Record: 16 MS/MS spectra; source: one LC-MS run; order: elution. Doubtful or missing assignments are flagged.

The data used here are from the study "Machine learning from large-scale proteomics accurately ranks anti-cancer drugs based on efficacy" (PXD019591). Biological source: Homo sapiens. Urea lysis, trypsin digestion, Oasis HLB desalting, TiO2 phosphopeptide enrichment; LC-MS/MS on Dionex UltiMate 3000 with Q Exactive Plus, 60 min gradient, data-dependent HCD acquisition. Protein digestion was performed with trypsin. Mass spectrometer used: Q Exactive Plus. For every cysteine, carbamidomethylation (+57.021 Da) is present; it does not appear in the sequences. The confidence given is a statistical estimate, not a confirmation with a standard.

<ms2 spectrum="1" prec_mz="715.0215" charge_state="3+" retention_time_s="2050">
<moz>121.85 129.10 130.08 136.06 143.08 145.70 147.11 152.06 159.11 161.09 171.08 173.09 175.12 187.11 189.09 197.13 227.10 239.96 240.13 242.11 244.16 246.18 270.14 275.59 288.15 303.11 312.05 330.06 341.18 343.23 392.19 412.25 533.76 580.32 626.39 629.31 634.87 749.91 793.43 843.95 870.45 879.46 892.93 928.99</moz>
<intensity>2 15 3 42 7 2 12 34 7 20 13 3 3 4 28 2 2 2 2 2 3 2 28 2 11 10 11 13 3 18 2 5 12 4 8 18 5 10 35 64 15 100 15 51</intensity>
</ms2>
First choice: TSVATSTEGKDKDVTLS[+79.9663]PVK - 95%; else TSVATSTEGKDKDVT[+79.9663]LSPVK - 5%
Localization is not certain.
Modifications: phosphorylation on S17; Calculated monoisotopic mass: 2142.0457 Da; Share of listed intensity explained: 69%; Bonds covered: 6 of 19; Protein match: Biorientation of chromosomes in cell division protein 1-like 1 (BOD1L1, Q8NFC6)
Marked peaks (first sequence):
m/z 879.46: y17-H3PO4++
m/z 843.95: y16-H3PO4++
m/z 928.99: y18-H3PO4++
m/z 793.43: y15-H3PO4++
m/z 270.14: b3-H2O
m/z 189.09: b2
m/z 161.09: a2
m/z 343.23: y3
m/z 892.93: y16++
m/z 129.10: y1-H2O
m/z 147.11: y1
m/z 288.15: b3
m/z 749.91: y14-H3PO4++
m/z 626.39: y6-H3PO4
m/z 159.11: internal SV-CO
m/z 412.25: y4-H3PO4
m/z 634.87: y12-H3PO4++
m/z 187.11: internal SV
m/z 173.09: internal AT
m/z 341.18: b4-H2O
m/z 130.08: y1-NH3
m/z 246.18: y2
m/z 197.13: internal PV

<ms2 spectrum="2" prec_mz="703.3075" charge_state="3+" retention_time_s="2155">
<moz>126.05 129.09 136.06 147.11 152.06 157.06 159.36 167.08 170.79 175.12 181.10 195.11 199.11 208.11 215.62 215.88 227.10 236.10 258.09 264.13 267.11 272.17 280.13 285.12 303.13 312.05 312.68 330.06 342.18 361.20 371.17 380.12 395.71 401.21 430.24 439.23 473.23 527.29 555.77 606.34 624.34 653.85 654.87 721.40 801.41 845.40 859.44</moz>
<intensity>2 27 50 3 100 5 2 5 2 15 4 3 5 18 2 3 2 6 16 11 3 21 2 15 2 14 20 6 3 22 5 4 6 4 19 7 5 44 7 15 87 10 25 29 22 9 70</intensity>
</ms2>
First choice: AGSSPCLGSSSAASS[+79.9663]PPPPASR - 80%; else AGSSPCLGSSSAAS[+79.9663]SPPPPASR - 10%
Localization is not certain.
Protein match: Helicase SRCAP (SRCAP, Q6ZRS2)
Marked peaks (first sequence):
m/z 624.34: y6
m/z 527.29: y5
m/z 721.40: y7
m/z 361.20: y7++
m/z 312.68: y6++
m/z 430.24: y4
m/z 606.34: y6-H2O
m/z 285.12: b4-H2O
m/z 175.12: y1
m/z 439.23: y9-H3PO4++
m/z 395.71: y8-H3PO4++
m/z 371.17: internal PCL
m/z 215.62: y4++
m/z 303.13: b4

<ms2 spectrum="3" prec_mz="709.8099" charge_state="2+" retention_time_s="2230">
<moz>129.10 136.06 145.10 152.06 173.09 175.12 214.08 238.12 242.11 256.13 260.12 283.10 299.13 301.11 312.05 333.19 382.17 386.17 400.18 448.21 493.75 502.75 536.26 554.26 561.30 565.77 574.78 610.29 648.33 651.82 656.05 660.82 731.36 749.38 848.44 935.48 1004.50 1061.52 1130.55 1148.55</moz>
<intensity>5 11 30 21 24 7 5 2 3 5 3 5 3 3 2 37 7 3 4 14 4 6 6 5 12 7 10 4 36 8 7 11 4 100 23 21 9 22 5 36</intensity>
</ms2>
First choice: TASGS[+79.9663]SVTSLDGTR - 98%
Modifications: phosphorylation on S5; Calculated monoisotopic mass: 1417.6086 Da; Share of listed intensity explained: 79%; Bonds covered: 10 of 13; Protein match: Protein NDRG1 (NDRG1, Q92597)
Marked peaks:
m/z 749.38: y7
m/z 333.19: y3
m/z 648.33: y6
m/z 1148.55: y12-H3PO4
m/z 145.10: a2
m/z 173.09: b2
m/z 848.44: y8
m/z 1061.52: y11-H3PO4
m/z 935.48: y9
m/z 448.21: y4
m/z 561.30: y5
m/z 660.82: parent-H3PO4++
m/z 574.78: y12-H3PO4++
m/z 1004.50: y10-H3PO4
m/z 175.12: y1
m/z 502.75: y10-H3PO4++
m/z 610.29: y13-H3PO4++
m/z 731.36: y7-H2O
m/z 260.12: b3
m/z 386.17: b5-H3PO4
m/z 299.13: b4-H2O
m/z 242.11: b3-H2O

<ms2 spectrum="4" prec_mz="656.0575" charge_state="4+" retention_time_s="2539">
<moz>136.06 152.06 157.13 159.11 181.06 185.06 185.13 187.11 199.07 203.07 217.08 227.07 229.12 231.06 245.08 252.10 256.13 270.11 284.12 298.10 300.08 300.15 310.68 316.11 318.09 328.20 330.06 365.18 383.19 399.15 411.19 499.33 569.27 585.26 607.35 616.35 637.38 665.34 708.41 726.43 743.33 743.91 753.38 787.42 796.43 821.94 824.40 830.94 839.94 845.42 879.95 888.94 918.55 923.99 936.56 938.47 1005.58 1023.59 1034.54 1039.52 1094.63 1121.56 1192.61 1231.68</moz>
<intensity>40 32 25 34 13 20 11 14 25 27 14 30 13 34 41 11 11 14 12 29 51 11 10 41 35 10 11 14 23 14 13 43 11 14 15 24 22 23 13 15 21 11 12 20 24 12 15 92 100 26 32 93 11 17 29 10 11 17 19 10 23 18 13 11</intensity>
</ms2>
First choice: EDALDDSVSSSSVHASPLASS[+79.9663]PVRK - 75%; else EDALDDSVSSSSVHASPLAS[+79.9663]SPVRK - 25%
Localization is not certain.
Marked peaks (first sequence):
m/z 839.94: y17-H3PO4++
m/z 888.94: y17++
m/z 300.08: internal DDS-H2O
m/z 499.33: y4
m/z 316.11: b3
m/z 245.08: b2
m/z 318.09: internal DDS
m/z 231.06: internal DD
m/z 159.11: internal SV-CO
m/z 879.95: y17-H2O++
m/z 227.07: b2-H2O
m/z 936.56: y9-H3PO4
m/z 298.10: b3-H2O
m/z 203.07: internal DS
m/z 845.42: y16++
m/z 157.13: internal AL-CO
m/z 616.35: y12-H3PO4++
m/z 796.43: y16-H3PO4++
m/z 1094.63: y11-H3PO4
m/z 665.34: y12++
m/z 185.06: internal DS-H2O
m/z 1034.54: y9
m/z 1121.56: y10
m/z 1023.59: y10-H3PO4
m/z 726.43: y7-H3PO4
m/z 824.40: y7
m/z 217.08: a2
m/z 187.11: internal SV
m/z 1192.61: y11
m/z 411.19: b4-H2O
m/z 229.12: internal LD
m/z 753.38: y6
m/z 256.13: internal ASP
m/z 185.13: internal AL
m/z 300.15: internal DAL
m/z 1231.68: y12-H3PO4
m/z 328.20: y6-H3PO4++
m/z 938.47: y18++
m/z 1039.52: y20++

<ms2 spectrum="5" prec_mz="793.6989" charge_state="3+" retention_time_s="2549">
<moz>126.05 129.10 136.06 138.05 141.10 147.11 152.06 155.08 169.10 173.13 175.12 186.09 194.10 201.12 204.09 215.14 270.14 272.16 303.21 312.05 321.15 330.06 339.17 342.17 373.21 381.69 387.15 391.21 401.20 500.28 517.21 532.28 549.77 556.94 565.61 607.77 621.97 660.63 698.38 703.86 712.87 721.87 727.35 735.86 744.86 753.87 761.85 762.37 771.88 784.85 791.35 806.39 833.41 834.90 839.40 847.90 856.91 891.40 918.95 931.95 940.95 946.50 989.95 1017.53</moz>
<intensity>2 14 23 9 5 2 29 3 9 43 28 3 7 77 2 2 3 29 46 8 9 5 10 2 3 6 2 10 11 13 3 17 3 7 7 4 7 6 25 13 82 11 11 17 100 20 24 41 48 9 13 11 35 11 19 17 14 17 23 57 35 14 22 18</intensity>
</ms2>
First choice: SLAEPATS[+79.9663]PGGNAEALATEGGDKR - 98%
Modifications: phosphorylation on S8; Calculated monoisotopic mass: 2378.0751 Da; Share of listed intensity explained: 36%; Bonds covered: 10 of 23; Protein match: Zinc finger and BTB domain-containing protein 17 (ZBTB17, Q13105)
Marked peaks:
m/z 771.88: y16++
m/z 303.21: y2
m/z 173.13: a2
m/z 762.37: y7
m/z 940.95: y20-H3PO4++
m/z 833.41: y8
m/z 272.16: b3
m/z 175.12: y1
m/z 989.95: y20++
m/z 1017.53: y10
m/z 532.28: y5
m/z 946.50: y9
m/z 856.91: y18-H3PO4++
m/z 806.39: y17-H3PO4++
m/z 401.20: b4
m/z 381.69: y7++
m/z 270.14: internal PAT
m/z 373.21: a4

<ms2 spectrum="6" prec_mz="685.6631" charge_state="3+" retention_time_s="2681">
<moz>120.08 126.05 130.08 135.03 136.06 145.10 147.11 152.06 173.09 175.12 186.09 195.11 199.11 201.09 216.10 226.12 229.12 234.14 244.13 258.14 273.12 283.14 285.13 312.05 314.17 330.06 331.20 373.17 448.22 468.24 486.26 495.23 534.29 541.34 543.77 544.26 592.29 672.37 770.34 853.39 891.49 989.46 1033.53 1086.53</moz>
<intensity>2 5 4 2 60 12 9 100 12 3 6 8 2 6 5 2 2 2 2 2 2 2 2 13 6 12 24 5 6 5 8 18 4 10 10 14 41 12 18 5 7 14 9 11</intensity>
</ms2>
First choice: TAAELLQSQGSQAGGS[+79.9663]QTLK - 60%; else TAAELLQSQGSQAGGSQT[+79.9663]LK - 30%
Localization is not certain.
Protein match: Septin-6 (SEPTIN6, Q14141)
Marked peaks (first sequence):
m/z 770.34: y7
m/z 145.10: a2
m/z 173.09: b2
m/z 672.37: y7-H3PO4
m/z 147.11: y1
m/z 486.26: b5
m/z 186.09: internal AGG
m/z 314.17: internal AEL
m/z 373.17: b4
m/z 468.24: b5-H2O
m/z 130.08: y1-NH3
m/z 273.12: internal SQG
m/z 244.13: b3
m/z 226.12: b3-H2O

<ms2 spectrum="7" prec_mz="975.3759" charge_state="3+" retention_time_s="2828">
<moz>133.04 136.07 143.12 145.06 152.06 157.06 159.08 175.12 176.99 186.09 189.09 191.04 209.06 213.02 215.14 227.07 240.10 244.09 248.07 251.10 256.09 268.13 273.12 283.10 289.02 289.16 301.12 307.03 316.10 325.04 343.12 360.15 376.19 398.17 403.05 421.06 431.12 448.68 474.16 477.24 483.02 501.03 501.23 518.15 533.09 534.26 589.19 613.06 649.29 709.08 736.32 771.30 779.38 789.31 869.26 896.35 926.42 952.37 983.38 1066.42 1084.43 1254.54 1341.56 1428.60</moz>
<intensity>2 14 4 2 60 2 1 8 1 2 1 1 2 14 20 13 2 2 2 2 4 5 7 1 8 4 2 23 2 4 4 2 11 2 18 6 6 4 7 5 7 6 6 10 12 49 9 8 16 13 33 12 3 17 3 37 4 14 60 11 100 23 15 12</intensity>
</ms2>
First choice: ASDS[+79.9663]MDSLYSGQSSSSGITSCSDGTSNR - 75%; else ASDSMDS[+79.9663]LYSGQSSSSGITSCSDGTSNR - 15%; else AS[+79.9663]DSMDSLYSGQSSSSGITSCSDGTSNR - 10%
Localization is not certain.
Protein match: SAM domain-containing protein SAMSN-1 (SAMSN1, Q9NSI8)
Marked peaks (first sequence):
m/z 1084.43: y10
m/z 983.38: y9
m/z 534.26: y5
m/z 896.35: y8
m/z 736.32: y7
m/z 1254.54: y12
m/z 215.14: internal IT
m/z 789.31: b8-H3PO4
m/z 649.29: y6
m/z 1341.56: y13
m/z 952.37: b9-H3PO4
m/z 1428.60: y14
m/z 1066.42: y10-H2O
m/z 376.19: y3
m/z 589.19: b6-H3PO4
m/z 175.12: y1
m/z 474.16: b5-H3PO4
m/z 273.12: internal SGQ
m/z 477.24: y4
m/z 343.12: b4-H3PO4
m/z 448.68: y8++
m/z 256.09: b3-H2O
m/z 289.16: y2
m/z 869.26: b8-H2O
m/z 186.09: internal GQ
m/z 360.15: y7-NH3++
m/z 145.06: internal SG
m/z 251.10: internal YS
m/z 248.07: internal SC
m/z 133.04: C(cam) immonium
m/z 159.08: b2
m/z 189.09: internal TS

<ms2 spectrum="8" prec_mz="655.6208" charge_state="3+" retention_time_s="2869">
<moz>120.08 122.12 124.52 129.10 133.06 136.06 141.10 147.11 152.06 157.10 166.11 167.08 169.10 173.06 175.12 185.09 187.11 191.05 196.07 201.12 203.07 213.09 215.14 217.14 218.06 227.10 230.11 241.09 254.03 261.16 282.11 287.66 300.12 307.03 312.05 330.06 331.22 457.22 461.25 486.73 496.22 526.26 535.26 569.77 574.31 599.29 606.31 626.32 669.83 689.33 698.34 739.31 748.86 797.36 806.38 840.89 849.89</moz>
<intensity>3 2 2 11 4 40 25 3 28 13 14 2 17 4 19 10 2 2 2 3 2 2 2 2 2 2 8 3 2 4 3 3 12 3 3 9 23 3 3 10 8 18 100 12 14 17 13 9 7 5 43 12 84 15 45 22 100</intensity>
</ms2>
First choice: APSDTGSLS[+79.9663]PPWDQDRR - 99%
Modifications: phosphorylation on S9; Calculated monoisotopic mass: 1963.8425 Da; Share of listed intensity explained: 72%; Bonds covered: 7 of 16; Protein match: Melanoma inhibitory activity protein 2 (MIA2, Q96PC5)
Marked peaks:
m/z 849.89: y15-H3PO4++
m/z 535.26: y8++
m/z 748.86: y13-H3PO4++
m/z 806.38: y14-H3PO4++
m/z 698.34: y12-H3PO4++
m/z 141.10: a2
m/z 331.22: y2
m/z 175.12: y1
m/z 526.26: y8-H2O++
m/z 169.10: b2
m/z 166.11: y2++
m/z 157.10: internal PS-CO
m/z 739.31: internal PPWDQD
m/z 569.77: y9-H3PO4++
m/z 300.12: internal PSD
m/z 185.09: internal PS
m/z 486.73: y7++
m/z 626.32: y10-H3PO4++
m/z 496.22: internal PPWD
m/z 669.83: y11-H3PO4++
m/z 689.33: y5
m/z 201.12: internal SL
m/z 287.66: y4++
m/z 282.11: internal PSD-H2O
m/z 203.07: internal SD
m/z 167.08: internal PS-H2O

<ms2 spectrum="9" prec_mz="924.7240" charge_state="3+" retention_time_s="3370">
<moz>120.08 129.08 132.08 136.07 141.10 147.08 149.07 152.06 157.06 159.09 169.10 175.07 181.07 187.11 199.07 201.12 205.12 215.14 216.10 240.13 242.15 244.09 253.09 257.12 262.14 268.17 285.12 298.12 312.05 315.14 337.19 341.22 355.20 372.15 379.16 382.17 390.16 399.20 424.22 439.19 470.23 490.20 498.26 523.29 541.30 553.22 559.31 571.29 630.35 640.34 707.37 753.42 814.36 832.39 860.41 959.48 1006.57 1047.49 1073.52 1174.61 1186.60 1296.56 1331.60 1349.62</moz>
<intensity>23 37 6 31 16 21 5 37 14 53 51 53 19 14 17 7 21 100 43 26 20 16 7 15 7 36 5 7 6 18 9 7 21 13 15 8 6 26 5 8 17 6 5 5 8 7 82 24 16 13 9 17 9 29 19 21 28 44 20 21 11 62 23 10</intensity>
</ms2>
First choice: SSSQYIESFWQS[+79.9663]SQSQNFTAHDK - 40%; else SSSQYIESFWQSS[+79.9663]QSQNFTAHDK - 35%; else SSSQYIES[+79.9663]FWQSSQSQNFTAHDK - 10%
Localization is not certain.
Protein match: Torsin-1A-interacting protein 1 (TOR1AIP1, Q5JTV8)
Marked peaks (first sequence):
m/z 159.09: W immonium
m/z 175.07: b2
m/z 1047.49: y9
m/z 832.39: y7
m/z 399.20: y3
m/z 571.29: y5
m/z 1331.60: y12-H3PO4
m/z 120.08: F immonium
m/z 147.08: a2
m/z 470.23: y4
m/z 244.09: b3-H2O
m/z 379.16: internal SQY
m/z 157.06: b2-H2O
m/z 372.15: b4-H2O
m/z 382.17: y3-NH3
m/z 262.14: y2
m/z 553.22: b5
m/z 390.16: b4

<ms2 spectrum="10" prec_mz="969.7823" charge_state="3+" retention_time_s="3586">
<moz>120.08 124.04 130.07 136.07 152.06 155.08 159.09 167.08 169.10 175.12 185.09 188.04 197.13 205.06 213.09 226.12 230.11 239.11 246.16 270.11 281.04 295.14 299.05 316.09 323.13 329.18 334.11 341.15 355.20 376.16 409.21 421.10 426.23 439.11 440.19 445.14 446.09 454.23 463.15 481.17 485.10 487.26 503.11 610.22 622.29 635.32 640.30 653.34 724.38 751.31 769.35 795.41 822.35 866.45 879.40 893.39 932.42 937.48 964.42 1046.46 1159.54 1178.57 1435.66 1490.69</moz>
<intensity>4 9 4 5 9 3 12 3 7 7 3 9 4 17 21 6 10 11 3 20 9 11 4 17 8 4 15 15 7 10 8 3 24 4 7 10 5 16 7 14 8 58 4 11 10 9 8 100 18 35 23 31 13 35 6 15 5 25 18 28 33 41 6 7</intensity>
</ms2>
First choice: AGPDLPSLPSHALEDEGWAAAAPS[+79.9663]PGSAR - 90%
Modifications: phosphorylation on S24; Calculated monoisotopic mass: 2906.3236 Da; Share of listed intensity explained: 61%; Bonds covered: 10 of 28; Protein match: Cdc42 effector protein 4 (CDC42EP4, Q9H3Q1)
Marked peaks:
m/z 653.34: y7-H3PO4
m/z 487.26: y5
m/z 1178.57: y24-H3PO4++
m/z 751.31: y7
m/z 866.45: y10-H3PO4
m/z 795.41: y9-H3PO4
m/z 937.48: y11-H3PO4
m/z 426.23: a5
m/z 213.09: internal PD
m/z 270.11: internal GPD
m/z 724.38: y8-H3PO4
m/z 964.42: y10
m/z 454.23: b5
m/z 341.15: b4
m/z 893.39: y9
m/z 822.35: y8
m/z 159.09: W immonium
m/z 376.16: y7++
m/z 635.32: internal PSHALE
m/z 323.13: b4-H2O
m/z 175.12: y1
m/z 169.10: internal AP
m/z 226.12: b3
m/z 167.08: internal PS-H2O
m/z 185.09: internal PS
m/z 155.08: internal GP
m/z 246.16: y2

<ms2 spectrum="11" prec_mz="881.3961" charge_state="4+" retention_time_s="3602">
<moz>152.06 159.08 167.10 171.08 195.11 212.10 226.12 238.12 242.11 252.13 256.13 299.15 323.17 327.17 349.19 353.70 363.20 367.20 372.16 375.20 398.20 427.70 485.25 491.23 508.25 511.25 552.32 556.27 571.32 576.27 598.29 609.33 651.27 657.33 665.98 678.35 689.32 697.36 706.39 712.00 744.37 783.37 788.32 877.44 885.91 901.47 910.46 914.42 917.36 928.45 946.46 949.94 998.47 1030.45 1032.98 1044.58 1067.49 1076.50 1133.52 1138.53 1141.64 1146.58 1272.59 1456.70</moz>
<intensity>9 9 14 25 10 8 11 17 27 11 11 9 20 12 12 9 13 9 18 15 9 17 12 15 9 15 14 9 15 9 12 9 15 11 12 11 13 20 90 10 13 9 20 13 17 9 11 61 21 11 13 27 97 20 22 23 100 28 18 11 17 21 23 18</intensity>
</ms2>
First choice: STAPSAAASASASAAASS[+79.9663]PAGGGAEALELLEHCGVCR - 80%
Marked peaks:
m/z 998.47: y19++
m/z 914.42: y17++
m/z 1076.50: y21-H3PO4++
m/z 949.94: y18++
m/z 242.11: b3-H2O
m/z 171.08: b2-H2O
m/z 1272.59: y10
m/z 1032.98: y20-H3PO4++
m/z 917.36: y7
m/z 1030.45: y8
m/z 788.32: y6
m/z 1456.70: y12
m/z 885.91: y16++
m/z 238.12: internal APS-H2O
m/z 651.27: y5
m/z 327.17: internal APSA
m/z 665.98: y19+++
m/z 226.12: internal PAG
m/z 256.13: internal APS
m/z 398.20: internal PSAAA

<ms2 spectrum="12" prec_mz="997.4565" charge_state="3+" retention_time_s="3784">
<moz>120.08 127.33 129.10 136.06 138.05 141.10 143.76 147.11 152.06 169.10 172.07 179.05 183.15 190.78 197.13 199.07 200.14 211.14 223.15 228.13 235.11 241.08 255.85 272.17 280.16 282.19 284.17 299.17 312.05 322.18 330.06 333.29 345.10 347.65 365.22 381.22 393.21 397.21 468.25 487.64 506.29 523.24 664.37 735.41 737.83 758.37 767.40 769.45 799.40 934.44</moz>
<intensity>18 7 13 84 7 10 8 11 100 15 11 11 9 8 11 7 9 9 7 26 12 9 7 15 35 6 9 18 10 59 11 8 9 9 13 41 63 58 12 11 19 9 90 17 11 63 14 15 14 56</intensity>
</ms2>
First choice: [-17.0265]-QLPALDGSLM[+15.9949]GPES[+79.9663]PPAQEEEAPVSPHK - 85%
Modifications: cyclisation to pyroglutamate on the N-terminus, oxidation on M10 and phosphorylation on S14; Calculated monoisotopic mass: 2989.3416 Da; Share of listed intensity explained: 53%; Bonds covered: 10 of 27; Protein match: Protein KRI1 homolog (KRI1, Q8N9T8)
Marked peaks:
m/z 664.37: y6
m/z 393.21: b4
m/z 758.37: y14++
m/z 322.18: b3
m/z 397.21: internal PALD
m/z 934.44: y18-H3PO4++
m/z 381.22: y3
m/z 506.29: b5
m/z 735.41: y7
m/z 169.10: internal PA
m/z 129.10: y1-H2O
m/z 365.22: a4
m/z 468.25: y4
m/z 197.13: a2
m/z 147.11: y1
m/z 141.10: internal PA-CO
m/z 183.15: internal LP-CO
m/z 211.14: internal LP
m/z 523.24: internal PPAQE
m/z 284.17: y2

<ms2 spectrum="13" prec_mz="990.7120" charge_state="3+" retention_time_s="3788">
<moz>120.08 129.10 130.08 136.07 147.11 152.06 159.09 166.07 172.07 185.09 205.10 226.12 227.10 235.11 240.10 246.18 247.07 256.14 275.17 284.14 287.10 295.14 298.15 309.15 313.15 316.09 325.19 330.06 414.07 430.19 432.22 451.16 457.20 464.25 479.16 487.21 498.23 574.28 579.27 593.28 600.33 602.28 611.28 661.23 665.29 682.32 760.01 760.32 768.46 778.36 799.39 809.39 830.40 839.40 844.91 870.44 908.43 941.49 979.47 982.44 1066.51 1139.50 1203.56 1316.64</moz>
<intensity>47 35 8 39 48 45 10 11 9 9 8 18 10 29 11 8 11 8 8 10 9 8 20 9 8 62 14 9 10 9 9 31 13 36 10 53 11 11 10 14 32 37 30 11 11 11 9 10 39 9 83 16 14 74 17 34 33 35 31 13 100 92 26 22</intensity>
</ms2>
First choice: MDS[+79.9663]YTS[+79.9663]YCNAVSDLHSASEIDMSVK - 50%; else MDS[+79.9663]YTSY[+79.9663]CNAVSDLHSASEIDMSVK - 20%; else MDS[+79.9663]YT[+79.9663]SYCNAVSDLHSASEIDMSVK - 15%
Localization is not certain.
Protein match: Sodium-dependent phosphate transporter 1 (SLC20A1, Q8WUM9)
Marked peaks (first sequence):
m/z 1066.51: y10
m/z 316.09: b3-H3PO4
m/z 147.11: y1
m/z 136.07: Y immonium
m/z 602.28: y11++
m/z 464.25: y4
m/z 129.10: y1-H2O
m/z 908.43: y8
m/z 979.47: y9
m/z 1203.56: y11
m/z 1316.64: y12
m/z 844.91: y16++
m/z 809.39: y15++
m/z 593.28: y11-H2O++
m/z 247.07: b2
m/z 414.07: b3
m/z 479.16: b4-H3PO4
m/z 579.27: y5
m/z 130.08: y1-NH3
m/z 246.18: y2

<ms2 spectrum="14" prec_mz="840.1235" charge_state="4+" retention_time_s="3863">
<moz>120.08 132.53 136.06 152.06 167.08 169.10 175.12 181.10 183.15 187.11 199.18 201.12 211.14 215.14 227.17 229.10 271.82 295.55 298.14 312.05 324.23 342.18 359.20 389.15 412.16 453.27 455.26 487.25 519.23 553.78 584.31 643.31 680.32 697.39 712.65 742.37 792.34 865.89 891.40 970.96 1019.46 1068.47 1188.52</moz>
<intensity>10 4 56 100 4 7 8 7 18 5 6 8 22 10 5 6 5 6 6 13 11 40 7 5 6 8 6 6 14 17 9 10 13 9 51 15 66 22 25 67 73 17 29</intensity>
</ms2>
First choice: MPLLELGGETT[+79.9663]PPLSTERS[+79.9663]PEAVGSECPSR - 45%; else MPLLELGGETT[+79.9663]PPLS[+79.9663]TERSPEAVGSECPSR - 15%; else MPLLELGGET[+79.9663]TPPLSTERS[+79.9663]PEAVGSECPSR - 15%; else MPLLELGGETT[+79.9663]PPLST[+79.9663]ERSPEAVGSECPSR - 10%
Localization is not certain.
Protein match: Beta/gamma crystallin domain-containing protein 1 (CRYBG1, Q9Y4K1)
Marked peaks (first sequence):
m/z 970.96: y18-H3PO4++
m/z 792.34: y7
m/z 712.65: y19+++
m/z 342.18: b3
m/z 1188.52: y11
m/z 891.40: y8
m/z 211.14: internal PL
m/z 865.89: y16-H3PO4++
m/z 183.15: internal PL-CO
m/z 1068.47: y19++
m/z 519.23: y4
m/z 324.23: internal PLL
m/z 697.39: b6
m/z 584.31: b5
m/z 453.27: internal PLLE
m/z 175.12: y1
m/z 201.12: internal LS
m/z 359.20: y3
m/z 455.26: b4
m/z 229.10: b2
m/z 298.14: internal PEA
m/z 199.18: internal LL-CO
m/z 227.17: internal LL

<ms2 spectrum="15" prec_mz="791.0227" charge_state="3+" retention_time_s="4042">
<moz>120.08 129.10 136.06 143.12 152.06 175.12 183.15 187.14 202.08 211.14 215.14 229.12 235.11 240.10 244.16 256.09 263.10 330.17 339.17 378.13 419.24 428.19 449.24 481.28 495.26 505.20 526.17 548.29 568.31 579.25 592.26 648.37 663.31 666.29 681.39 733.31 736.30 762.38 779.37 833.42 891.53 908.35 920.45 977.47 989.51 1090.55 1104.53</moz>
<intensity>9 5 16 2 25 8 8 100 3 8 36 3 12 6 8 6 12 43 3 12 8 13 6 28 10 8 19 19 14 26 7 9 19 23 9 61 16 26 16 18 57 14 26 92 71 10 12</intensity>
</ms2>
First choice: RS[+79.9663]SDPLGDTASNLGSAVDELMR - 60%; else RSS[+79.9663]DPLGDTASNLGSAVDELMR - 40%
Localization is not certain.
Protein match: E3 ubiquitin-protein ligase HUWE1 (HUWE1, Q7Z6Z7)
Marked peaks (first sequence):
m/z 977.47: y9
m/z 920.45: y8
m/z 762.38: y6
m/z 548.29: y4
m/z 526.17: b4
m/z 663.31: y5
m/z 833.42: y7
m/z 736.30: b6
m/z 908.35: b8
m/z 428.19: b4-H3PO4
m/z 1090.55: y10
m/z 505.20: b9++
m/z 175.12: y1
m/z 419.24: y3
m/z 592.26: b12-H3PO4++

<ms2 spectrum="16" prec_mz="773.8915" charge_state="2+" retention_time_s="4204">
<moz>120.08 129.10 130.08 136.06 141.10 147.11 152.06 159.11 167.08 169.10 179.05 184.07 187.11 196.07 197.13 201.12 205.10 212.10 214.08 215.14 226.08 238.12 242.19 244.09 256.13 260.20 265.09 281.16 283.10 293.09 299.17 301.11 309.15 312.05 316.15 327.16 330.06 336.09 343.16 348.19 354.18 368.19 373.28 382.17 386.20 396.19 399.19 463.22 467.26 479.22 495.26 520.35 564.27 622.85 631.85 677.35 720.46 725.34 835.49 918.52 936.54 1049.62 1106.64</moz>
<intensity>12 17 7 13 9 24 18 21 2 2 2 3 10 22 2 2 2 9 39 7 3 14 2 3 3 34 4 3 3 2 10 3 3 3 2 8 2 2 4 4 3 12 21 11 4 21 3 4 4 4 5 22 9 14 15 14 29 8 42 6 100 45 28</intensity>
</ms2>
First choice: VSS[+79.9663]SGLTDSLFILK - 85%; else VSSS[+79.9663]GLTDSLFILK - 10%
Localization is not certain.
Modifications: phosphorylation on S3; Calculated monoisotopic mass: 1545.7691 Da; Share of listed intensity explained: 59%; Bonds covered: 10 of 13; Protein match: DENN domain-containing protein 1B (DENND1B, Q6P3S1)
Marked peaks (first sequence):
m/z 936.54: y8
m/z 1049.62: y9
m/z 835.49: y7
m/z 260.20: y2
m/z 720.46: y6
m/z 1106.64: y10
m/z 147.11: y1
m/z 520.35: y4
m/z 373.28: y3
m/z 129.10: y1-H2O
m/z 631.85: y12-H3PO4++
m/z 120.08: F immonium
m/z 187.11: b2
m/z 215.14: internal LT
m/z 130.08: y1-NH3
m/z 918.52: y8-H2O
m/z 348.19: internal SLF
m/z 463.22: internal DSLF
m/z 343.16: b4-H3PO4
m/z 256.13: b3-H3PO4
m/z 336.09: b3-H2O
m/z 169.10: b2-H2O
m/z 201.12: internal SL
m/z 316.15: internal DSL
m/z 242.19: y2-H2O
m/z 197.13: internal LT-H2O